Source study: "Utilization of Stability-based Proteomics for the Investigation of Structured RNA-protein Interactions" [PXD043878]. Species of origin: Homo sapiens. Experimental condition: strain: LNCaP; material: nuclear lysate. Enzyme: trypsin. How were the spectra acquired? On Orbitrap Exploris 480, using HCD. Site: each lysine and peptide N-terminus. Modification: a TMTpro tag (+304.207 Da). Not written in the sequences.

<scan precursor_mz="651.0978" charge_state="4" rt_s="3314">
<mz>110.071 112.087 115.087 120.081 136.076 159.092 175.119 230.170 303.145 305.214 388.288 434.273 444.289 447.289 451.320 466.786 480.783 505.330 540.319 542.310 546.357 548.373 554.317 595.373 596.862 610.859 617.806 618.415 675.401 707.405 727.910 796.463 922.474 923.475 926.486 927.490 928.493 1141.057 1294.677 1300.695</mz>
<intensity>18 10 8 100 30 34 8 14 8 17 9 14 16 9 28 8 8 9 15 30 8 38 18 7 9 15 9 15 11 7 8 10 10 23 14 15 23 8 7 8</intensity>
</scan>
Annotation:
* 112.087 = imm(R-NH3)
* 120.081 = imm(F)
* 136.076 = imm(Y)
* 305.214 = tag ion
* 434.273 = y4++
* 451.320 = y1
* 480.783 = b6++
* 542.310 = y6++
* 548.373 = y2
* 554.317 = b7++
* 610.859 = b8++
* 617.806 = y7++
* 796.463 = b5-NH3
Top candidate: RPPSAFFLFC(triox)SEYRPK
Probability correct: 0.90
Calculated monoisotopic mass: 2600.3707 Da
Intensity explained: 50%
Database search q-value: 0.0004
Organism: Homo sapiens
Precursor neutral mass: 2600.362 Da